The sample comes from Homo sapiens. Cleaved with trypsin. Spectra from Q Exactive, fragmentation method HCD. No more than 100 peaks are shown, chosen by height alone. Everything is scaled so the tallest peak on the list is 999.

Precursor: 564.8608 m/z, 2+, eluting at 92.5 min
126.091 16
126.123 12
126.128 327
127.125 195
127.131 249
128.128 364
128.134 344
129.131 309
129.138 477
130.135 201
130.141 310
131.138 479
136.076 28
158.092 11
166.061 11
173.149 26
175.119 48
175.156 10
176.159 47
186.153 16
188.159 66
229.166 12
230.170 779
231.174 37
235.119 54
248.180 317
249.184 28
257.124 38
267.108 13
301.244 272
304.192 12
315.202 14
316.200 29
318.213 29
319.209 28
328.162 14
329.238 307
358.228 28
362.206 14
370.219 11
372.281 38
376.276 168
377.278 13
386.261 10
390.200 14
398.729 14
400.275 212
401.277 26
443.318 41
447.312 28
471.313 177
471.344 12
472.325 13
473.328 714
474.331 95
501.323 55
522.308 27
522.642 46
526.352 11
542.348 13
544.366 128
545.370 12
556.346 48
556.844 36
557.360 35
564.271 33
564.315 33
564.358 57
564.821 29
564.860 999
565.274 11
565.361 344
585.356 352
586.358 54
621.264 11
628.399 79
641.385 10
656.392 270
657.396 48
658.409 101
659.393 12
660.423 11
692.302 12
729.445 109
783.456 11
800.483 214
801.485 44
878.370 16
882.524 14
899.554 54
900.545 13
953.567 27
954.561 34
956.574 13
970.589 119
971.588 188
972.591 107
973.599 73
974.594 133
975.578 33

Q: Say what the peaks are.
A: 376.28 y1 | 473.33 y2 | 544.37 y3 | 658.41 y4 | 729.45 y5 | 800.48 y6 | 329.24 b1 | 400.28 b2 | 471.31 b3 | 585.36 b4 | 656.39 b5 | 526.35 y3-18 | 641.39 y4-17 | 783.46 y6-17 | 301.24 a1 | 372.28 a2 | 443.32 a3 | 557.36 a4 | 628.40 a5 | 556.35 prec-17^2+ | 564.86 prec^2+ | 257.12 internal AAN | 328.16 internal AANA | 230.17 intact tag | 126.12 tag reporter | 126.13 tag reporter | 127.13 tag reporter | 127.13 tag reporter | 128.13 tag reporter | 128.13 tag reporter | 129.13 tag reporter | 129.14 tag reporter | 130.14 tag reporter | 130.14 tag reporter | 131.14 tag reporter | 231.17 intact tag M+1 | 377.28 y1 M+1 | 401.28 b2 M+1 | 474.33 y2 M+1 | 545.37 y3 M+1 | 556.84 prec-17^2+ M+1 | 565.36 prec^2+ M+1 | 586.36 b4 M+1 | 657.40 b5 M+1 | 801.49 y6 M+1

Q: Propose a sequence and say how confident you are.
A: (+229.16)-VAANAPK(+229.16)
Estimated confidence: 99%

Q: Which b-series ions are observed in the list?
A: b1, b2, b3, b4 and b5.

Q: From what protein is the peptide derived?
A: Clathrin heavy chain 1 (CLTC, Q00610), residues 383 to 389.

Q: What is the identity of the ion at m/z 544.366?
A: m/z 544.366 is identified as y3, representing the last 3 residues (APK), charge 1+.